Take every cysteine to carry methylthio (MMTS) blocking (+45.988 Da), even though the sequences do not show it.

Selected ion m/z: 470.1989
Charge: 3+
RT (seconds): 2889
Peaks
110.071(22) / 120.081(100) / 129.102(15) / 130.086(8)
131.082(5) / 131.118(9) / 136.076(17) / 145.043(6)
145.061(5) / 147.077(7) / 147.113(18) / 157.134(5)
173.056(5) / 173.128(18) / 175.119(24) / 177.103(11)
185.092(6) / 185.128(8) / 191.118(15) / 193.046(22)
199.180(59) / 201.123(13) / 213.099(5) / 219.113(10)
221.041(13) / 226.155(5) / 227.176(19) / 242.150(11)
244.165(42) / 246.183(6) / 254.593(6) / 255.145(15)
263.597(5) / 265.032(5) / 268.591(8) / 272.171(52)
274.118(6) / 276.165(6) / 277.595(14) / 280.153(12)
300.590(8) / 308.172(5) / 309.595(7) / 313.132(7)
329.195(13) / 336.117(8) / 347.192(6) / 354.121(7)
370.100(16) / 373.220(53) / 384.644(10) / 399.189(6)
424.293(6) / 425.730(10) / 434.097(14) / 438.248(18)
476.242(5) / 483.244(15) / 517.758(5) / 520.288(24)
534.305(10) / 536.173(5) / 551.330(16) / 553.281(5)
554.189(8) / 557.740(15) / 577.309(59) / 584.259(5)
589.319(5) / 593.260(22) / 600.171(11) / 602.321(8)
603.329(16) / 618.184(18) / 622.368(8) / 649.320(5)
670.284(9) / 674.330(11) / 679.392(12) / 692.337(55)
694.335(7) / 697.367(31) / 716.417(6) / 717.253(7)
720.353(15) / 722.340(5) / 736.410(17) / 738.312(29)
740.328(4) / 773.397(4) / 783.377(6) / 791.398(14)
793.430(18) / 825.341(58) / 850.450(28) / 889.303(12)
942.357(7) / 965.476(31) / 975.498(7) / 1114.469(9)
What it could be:
- M(ox)CHPSVDGFTPR [99%]
Mods: oxidation on M1
Elemental formula: C58H89N17O18S3
Calculated monoisotopic mass: 1407.5734 Da
Explained intensity: 37%
Cleavages seen: 8 of 11
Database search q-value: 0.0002
Taxon: Rattus norvegicus
Explained peaks: 175.119 = y1 | 272.171 = y2 | 373.220 = y3 | 520.288 = y4 | 577.309 = y5 | 692.337 = y6 | 791.398 = y7 | 975.498 = y9 | 434.097 = b3 | 618.184 = b5 | 309.595 = b5^2+ | 717.253 = b6 | 889.303 = b8 | 255.145 = y2-17 | 280.153 = y5-18^2+ | 674.330 = y6-18 | 773.397 = y7-18 | 370.100 = b3-64 | 554.189 = b5-64 | 600.171 = b5-18 | 300.590 = b5-18^2+ | 399.189 = int(PSVD) | 110.071 = Imm-H | 120.081 = Imm-F

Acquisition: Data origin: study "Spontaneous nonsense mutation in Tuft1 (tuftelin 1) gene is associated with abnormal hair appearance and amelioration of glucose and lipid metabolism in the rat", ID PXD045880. The sample was sourced from Rattus norvegicus. The sample: strain: BXH6 recombinant inbred; material: liver; genotype: wild type. The digest was prepared with trypsin. The instrument in this experiment was Orbitrap Exploris 480; ions were fragmented by HCD.